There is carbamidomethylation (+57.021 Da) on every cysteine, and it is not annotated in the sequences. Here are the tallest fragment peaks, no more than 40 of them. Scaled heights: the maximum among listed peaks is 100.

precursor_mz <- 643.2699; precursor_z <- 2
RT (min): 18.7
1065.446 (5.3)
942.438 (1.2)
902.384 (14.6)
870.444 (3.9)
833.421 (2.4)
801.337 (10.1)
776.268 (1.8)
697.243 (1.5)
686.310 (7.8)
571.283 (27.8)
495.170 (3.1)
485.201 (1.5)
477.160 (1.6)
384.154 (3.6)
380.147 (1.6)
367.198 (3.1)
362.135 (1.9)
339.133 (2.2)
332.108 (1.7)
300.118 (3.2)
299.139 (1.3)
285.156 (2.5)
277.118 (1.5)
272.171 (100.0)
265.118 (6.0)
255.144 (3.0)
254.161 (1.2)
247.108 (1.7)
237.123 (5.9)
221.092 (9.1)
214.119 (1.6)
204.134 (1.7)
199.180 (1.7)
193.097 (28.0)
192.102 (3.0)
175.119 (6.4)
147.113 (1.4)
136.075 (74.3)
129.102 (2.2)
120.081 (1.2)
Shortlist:
1. GYYTDDPSDPR (prob. 0.99)
Modified residues: none
Formula: C55H76N14O22
Precursor error: -0.5 ppm
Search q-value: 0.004
Cleavage: one end was not made by the enzyme
Fragment matches:
Y immonium: 136.075
y1: 175.119
a2: 193.097
b2: 221.092
internal YT-CO: 237.123
internal YT-H2O: 247.108
y2-H2O: 254.161
y2-NH3: 255.144
internal YT: 265.118
y2: 272.171
internal DPS: 300.118
internal TDD: 332.108
internal YTD-H2O: 362.135
internal YTD: 380.147
b3: 384.154
b4: 485.201
internal YTDD: 495.170
y5: 571.283
y6: 686.310
b6-H2O: 697.243
y7: 801.337
y8: 902.384
y9: 1065.446

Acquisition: enzyme=trypsin. Data were collected with HCD fragmentation on Q Exactive HF.